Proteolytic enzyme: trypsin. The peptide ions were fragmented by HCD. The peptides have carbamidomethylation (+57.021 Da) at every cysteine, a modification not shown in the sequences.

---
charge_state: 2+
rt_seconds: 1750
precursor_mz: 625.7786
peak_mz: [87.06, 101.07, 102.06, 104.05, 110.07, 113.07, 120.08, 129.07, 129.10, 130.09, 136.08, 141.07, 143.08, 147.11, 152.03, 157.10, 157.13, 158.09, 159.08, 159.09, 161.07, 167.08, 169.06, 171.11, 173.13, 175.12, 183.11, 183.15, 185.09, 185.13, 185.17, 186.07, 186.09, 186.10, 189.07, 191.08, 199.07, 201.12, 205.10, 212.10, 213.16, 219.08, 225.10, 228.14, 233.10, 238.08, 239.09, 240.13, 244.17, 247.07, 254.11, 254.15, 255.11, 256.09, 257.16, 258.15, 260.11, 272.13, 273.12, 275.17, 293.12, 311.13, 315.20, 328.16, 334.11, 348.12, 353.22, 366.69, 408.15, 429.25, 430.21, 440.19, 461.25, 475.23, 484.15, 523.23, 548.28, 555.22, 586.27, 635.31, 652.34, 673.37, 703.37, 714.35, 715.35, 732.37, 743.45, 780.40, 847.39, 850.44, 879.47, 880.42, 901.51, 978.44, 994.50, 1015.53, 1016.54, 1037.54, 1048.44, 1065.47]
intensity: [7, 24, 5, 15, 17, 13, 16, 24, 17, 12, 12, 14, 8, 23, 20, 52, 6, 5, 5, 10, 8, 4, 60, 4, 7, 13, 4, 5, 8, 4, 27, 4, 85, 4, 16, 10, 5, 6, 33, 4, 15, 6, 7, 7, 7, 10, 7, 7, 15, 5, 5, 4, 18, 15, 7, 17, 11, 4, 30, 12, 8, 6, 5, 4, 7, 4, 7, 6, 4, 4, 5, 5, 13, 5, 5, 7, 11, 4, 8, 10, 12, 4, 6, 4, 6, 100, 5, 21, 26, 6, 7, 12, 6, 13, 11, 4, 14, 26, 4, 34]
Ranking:
1. GQSMDPSSWQK: 99%
Formula: C52H79N15O19S
Calculated monoisotopic mass: 1249.5397 Da
Precursor mass error: +2.3 ppm
Explained intensity: 54%
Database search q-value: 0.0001
Precursor neutral mass: 1249.543 Da
Stretches of unproven order: G1-Q2
Interpreted peaks: 101.07 [Imm-Q], 104.05 [Imm-M], 129.10 [y1-H2O], 130.09 [y1-NH3], 147.11 [y1], 157.10 [int PS-CO], 158.09 [a2], 159.09 [Imm-W], 167.08 [int PS-H2O], 169.06 [b2-NH3], 185.09 [int PS], 186.09 [b2], 191.08 [int SM-CO], 219.08 [int SM], 247.07 [int MD], 254.11 [int PSS-H2O], 255.11 [b3-H2O], 256.09 [b3-NH3], 257.16 [y2-H2O], 258.15 [y2-NH3], 272.13 [int PSS], 273.12 [b3], 275.17 [y2], 334.11 [int SMD], 366.69 [y6^2+], 461.25 [y3], 548.28 [y4], 586.27 [int PSSWQ], 635.31 [y5], 715.35 [y6-NH3], 732.37 [y6], 847.39 [y7], 978.44 [y8], 1048.44 [y9-NH3], 1065.47 [y9]